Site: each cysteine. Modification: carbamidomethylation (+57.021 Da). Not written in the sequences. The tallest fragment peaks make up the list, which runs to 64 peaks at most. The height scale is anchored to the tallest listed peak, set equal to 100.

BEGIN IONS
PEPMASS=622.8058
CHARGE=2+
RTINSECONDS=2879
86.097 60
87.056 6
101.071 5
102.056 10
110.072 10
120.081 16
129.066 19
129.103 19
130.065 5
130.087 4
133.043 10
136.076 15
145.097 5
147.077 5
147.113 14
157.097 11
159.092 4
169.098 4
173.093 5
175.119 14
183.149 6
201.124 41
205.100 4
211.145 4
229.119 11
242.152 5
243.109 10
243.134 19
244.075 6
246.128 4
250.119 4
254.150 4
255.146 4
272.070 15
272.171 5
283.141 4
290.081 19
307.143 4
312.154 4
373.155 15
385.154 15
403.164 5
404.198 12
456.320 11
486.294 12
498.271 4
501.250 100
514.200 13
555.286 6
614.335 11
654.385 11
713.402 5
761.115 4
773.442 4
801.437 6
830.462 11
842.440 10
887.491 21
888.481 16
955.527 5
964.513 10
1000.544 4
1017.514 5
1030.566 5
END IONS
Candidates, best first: {"ECLEVIPPCK": 0.99}
Formula: C53H89N13O17S2 | Matched intensity: 56% | Cleavages seen: 8 of 9 | Protein: Guanine nucleotide exchange factor VAV2 (VAV2, P52735) | Position in protein: 564-573
Peak annotations:
  86.097 imm. L/I
  102.056 a1
  129.103 y1-18
  130.087 y1-17
  133.043 imm. C(cam)
  147.113 y1
  183.149 internal-IP-28
  201.124 internal-EV-28
  211.145 internal-IP
  229.119 internal-EV
  243.134 internal-LE
  272.070 b2-18
  290.081 b2
  307.143 y2
  385.154 b3-18
  403.164 b3
  404.198 y3
  501.250 y4
  514.200 b4-18
  614.335 y5
  713.402 y6
  842.440 y7
  955.527 y8

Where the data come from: Species: Homo sapiens. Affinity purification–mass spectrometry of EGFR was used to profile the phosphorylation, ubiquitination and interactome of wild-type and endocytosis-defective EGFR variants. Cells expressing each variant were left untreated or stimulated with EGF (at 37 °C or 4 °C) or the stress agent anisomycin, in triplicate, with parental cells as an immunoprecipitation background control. Experimental condition: material: cells; genotype: EGFR Y998A; extract: EGFR immunoprecipitate; method: AP-MS, Q Exactive. Cleaved with trypsin. The data were collected using HCD fragmentation.